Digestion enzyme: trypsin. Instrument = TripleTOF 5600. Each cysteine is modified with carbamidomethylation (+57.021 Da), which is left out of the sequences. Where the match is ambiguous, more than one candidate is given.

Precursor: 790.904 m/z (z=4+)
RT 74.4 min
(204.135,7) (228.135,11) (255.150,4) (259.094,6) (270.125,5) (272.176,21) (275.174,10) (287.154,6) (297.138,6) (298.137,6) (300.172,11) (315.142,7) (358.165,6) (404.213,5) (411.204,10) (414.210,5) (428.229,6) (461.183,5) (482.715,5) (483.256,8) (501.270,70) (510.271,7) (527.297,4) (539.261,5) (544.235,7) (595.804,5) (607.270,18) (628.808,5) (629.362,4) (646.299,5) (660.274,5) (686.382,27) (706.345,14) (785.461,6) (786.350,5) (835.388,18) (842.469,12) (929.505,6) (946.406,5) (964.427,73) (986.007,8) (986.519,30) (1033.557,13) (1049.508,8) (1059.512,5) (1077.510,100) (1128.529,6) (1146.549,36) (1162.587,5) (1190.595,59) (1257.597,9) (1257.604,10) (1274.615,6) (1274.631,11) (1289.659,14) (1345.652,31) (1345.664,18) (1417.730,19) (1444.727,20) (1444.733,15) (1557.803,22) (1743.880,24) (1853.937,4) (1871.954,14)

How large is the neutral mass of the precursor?
Taking the proton mass 1.00728 off the m/z and then multiplying by 4 gives 3159.587 Da.

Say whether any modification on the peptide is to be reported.
Negative.

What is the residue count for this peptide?
Peptide length = 29 residues.

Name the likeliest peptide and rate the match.
1) KYDAEVEELLVQWIVAQCGSGVGKPEAGK: 99%

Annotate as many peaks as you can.
* 1077.51 = b9
* 964.43 = b8
* 501.27 = y5
* 1190.60 = b10
* 1146.55 = y12
* 1345.65 = y14
* 986.52 = y11
* 686.38 = y7
* 1743.88 = y17
* 1557.80 = y16
* 272.18 = int WI-28
* 1444.73 = y15
* 1417.73 = b12
* 835.39 = b7
* 607.27 = b5
* 1871.95 = y18
* 706.35 = b6
* 1289.66 = b11
* 1033.56 = y20-18^2+
* 842.47 = y9
* 228.14 = int VQ
* 300.17 = int WI
* 1257.60 = b23-18^2+
* 275.17 = y3
* 1257.60 = y13-17
* 483.26 = y5-18
* 986.01 = y19^2+
* 1049.51 = a9
* 204.14 = y2
* 428.23 = int QWI
* 929.51 = y10
* 785.46 = y8
* 298.14 = int PEA
* 1128.53 = y12-18
* 1274.62 = y13
* 259.09 = int EE
* 946.41 = b8-18
* 482.72 = b8^2+
* 1059.51 = b9-18
* 595.80 = b10^2+
* 628.81 = y13-18^2+
* 539.26 = b9^2+
* 404.21 = y4
* 1853.94 = y18-18
* 629.36 = y6
* 527.30 = int LVQW

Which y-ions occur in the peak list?
y2, y3, y4, y5, y6, y7, y8, y9, y10, y11, y12, y13, y14, y15, y16, y17, y18 and y19.

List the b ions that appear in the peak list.
b5, b6, b7, b8, b9, b10, b11 and b12.